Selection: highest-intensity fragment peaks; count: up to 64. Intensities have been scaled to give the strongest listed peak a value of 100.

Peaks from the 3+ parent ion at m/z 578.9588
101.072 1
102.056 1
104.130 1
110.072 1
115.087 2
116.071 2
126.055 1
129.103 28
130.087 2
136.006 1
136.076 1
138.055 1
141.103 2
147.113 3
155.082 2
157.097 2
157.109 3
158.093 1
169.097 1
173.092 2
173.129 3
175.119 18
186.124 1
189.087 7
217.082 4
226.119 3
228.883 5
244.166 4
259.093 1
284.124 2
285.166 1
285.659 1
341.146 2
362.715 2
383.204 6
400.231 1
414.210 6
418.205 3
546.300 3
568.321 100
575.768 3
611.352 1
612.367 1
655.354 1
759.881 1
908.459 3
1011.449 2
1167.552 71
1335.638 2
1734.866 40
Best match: RQERQEGPADPAPQR
Certainty: confident, 99%
Other candidates: none in contention
Theoretical neutral mass: 1733.8557 Da; Share of listed intensity explained: 76%; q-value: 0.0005; From protein: ATP-dependent RNA helicase DDX54 (Ddx54, Q8K4L0); Location: 609-623; Order taken from the database: R1-Q2, Q5-E6, G7-D10, P11-A12, P13-Q14
Matched peaks: 101.072 -> immonium Q, 102.056 -> immonium E, 141.103 -> internal PA-CO, 155.082 -> internal GP, 157.109 -> y1-H2O, 158.093 -> y1-NH3, 169.097 -> internal PA, 175.119 -> y1, 226.119 -> internal PQ, 284.124 -> internal EGP, 285.166 -> b2, 285.659 -> b4²⁺, 341.146 -> internal GPAD, 383.204 -> y3-NH3, 400.231 -> y3, 414.210 -> b3, 568.321 -> y5, 575.768 -> b10-NH3²⁺, 908.459 -> y9, 1167.552 -> b10, 1335.638 -> b12, 1734.866 -> precursor

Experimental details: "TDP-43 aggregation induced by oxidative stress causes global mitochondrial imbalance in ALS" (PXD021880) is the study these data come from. Sample source (organism): Mus musculus. Proteolysis: trypsin. Spectra from Q Exactive HF. The software merged each recognised isotope cluster into one peak at charge 1.